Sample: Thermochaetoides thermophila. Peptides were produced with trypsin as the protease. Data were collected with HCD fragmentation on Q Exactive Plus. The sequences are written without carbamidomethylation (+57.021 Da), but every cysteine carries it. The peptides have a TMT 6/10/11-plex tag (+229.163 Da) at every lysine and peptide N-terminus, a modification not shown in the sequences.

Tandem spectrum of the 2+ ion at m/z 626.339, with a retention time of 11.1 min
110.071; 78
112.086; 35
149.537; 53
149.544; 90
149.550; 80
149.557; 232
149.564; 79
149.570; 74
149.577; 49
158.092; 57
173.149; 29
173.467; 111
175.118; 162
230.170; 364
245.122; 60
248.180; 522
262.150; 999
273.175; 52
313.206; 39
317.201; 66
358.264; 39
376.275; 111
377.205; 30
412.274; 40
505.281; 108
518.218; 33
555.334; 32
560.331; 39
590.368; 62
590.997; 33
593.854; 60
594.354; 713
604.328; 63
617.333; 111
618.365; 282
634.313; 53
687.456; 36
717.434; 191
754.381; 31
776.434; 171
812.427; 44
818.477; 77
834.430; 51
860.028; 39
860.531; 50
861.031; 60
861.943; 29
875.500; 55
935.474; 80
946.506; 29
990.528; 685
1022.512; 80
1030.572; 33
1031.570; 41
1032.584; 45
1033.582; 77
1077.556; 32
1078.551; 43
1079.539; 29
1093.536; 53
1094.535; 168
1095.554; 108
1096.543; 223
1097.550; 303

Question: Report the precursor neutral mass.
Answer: Using (m/z − 1.00728) × 2, the mass is 1250.663 Da.

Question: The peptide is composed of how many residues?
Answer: The peptide has 10 residues.

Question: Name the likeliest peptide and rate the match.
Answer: STSIVTGDSR
Assignment confidence: confident

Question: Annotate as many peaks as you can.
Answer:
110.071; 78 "none"
112.086; 35 "immonium R-NH3"
149.537; 53 "none"
149.544; 90 "none"
149.550; 80 "none"
149.557; 232 "none"
149.564; 79 "none"
149.570; 74 "none"
149.577; 49 "none"
158.092; 57 "y1-NH3"
173.149; 29 "none"
173.467; 111 "none"
175.118; 162 "y1"
230.170; 364 "intact tag"
245.122; 60 "y2-NH3"
248.180; 522 "none"
262.150; 999 "y2"
273.175; 52 "none"
313.206; 39 "none"
317.201; 66 "b1"
358.264; 39 "none"
376.275; 111 "none"
377.205; 30 "none"
412.274; 40 "none"
505.281; 108 "b3"
518.218; 33 "y5-NH3"
555.334; 32 "none"
560.331; 39 "none"
590.368; 62 "a4"
590.997; 33 "none"
593.854; 60 "none"
594.354; 713 "none"
604.328; 63 "none"
617.333; 111 "precursor-H2O 2+"
618.365; 282 "b4"
634.313; 53 "y6"
687.456; 36 "none"
717.434; 191 "b5"
754.381; 31 "none"
776.434; 171 "none"
812.427; 44 "none"
818.477; 77 "b6"
834.430; 51 "y8"
860.028; 39 "none"
860.531; 50 "none"
861.031; 60 "none"
861.943; 29 "none"
875.500; 55 "b7"
935.474; 80 "y9"
946.506; 29 "none"
990.528; 685 "b8"
1022.512; 80 "none"
1030.572; 33 "none"
1031.570; 41 "none"
1032.584; 45 "none"
1033.582; 77 "none"
1077.556; 32 "b9"
1078.551; 43 "b9 iso1"
1079.539; 29 "none"
1093.536; 53 "none"
1094.535; 168 "none"
1095.554; 108 "none"
1096.543; 223 "none"
1097.550; 303 "none"

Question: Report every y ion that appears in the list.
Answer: y1, y2, y6, y8 and y9.

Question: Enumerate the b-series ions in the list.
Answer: b1, b3, b4, b5, b6, b7, b8 and b9.

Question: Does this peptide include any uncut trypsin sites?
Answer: No site was missed.

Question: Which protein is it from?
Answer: Cytoplasmic tRNA 2-thiolation protein 1 (NCS6, G0SAK0, Chaetomium thermophilum), residues 192 to 201.